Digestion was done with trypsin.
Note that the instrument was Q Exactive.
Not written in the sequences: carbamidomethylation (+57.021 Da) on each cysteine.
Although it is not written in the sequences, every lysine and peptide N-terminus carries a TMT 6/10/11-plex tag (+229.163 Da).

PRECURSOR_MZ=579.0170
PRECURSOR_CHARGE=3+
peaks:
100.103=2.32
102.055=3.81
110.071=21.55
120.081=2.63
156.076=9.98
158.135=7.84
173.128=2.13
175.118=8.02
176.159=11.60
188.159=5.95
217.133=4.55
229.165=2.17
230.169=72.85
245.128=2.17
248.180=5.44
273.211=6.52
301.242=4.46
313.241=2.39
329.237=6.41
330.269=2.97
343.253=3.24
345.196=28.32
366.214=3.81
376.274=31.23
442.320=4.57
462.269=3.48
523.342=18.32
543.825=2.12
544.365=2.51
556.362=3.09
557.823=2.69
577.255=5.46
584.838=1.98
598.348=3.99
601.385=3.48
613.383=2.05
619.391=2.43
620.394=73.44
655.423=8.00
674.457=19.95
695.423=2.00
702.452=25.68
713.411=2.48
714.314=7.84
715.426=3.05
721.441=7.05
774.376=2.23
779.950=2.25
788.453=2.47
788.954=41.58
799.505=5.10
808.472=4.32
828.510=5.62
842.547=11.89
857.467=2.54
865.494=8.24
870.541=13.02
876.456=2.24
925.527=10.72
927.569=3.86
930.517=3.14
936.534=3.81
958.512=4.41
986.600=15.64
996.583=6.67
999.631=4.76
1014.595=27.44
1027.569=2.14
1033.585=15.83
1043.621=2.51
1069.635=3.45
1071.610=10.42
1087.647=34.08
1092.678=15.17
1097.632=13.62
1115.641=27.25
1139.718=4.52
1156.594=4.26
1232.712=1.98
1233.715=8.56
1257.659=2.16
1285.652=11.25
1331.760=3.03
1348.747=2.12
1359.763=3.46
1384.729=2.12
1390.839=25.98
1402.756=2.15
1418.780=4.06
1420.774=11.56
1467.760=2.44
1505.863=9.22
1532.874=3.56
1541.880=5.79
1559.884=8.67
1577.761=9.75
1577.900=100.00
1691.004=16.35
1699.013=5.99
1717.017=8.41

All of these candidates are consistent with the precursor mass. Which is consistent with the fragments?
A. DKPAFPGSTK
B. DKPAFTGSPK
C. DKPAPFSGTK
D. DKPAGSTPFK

Best fit: D

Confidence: 99%
Marked peaks: 120.08 is Imm-F; 230.17 is whole tag; 345.20 is b1+; 376.27 is y1+; 523.34 is y2+; 620.39 is y3+; 674.46 is a2+; 702.45 is b2+; 721.44 is y4+; 799.51 is b3+; 808.47 is y5+; 842.55 is a4+; 865.49 is y6+; 870.54 is b4+; 927.57 is b5+; 936.53 is y7+; 986.60 is a6+; 996.58 is b6-H2O+; 1014.60 is b6+; 1033.59 is y8+; 1087.65 is a7+; 1097.63 is b7-H2O+; 1115.64 is b7+; 1331.76 is a9+; 1359.76 is b9+; 1390.84 is y9+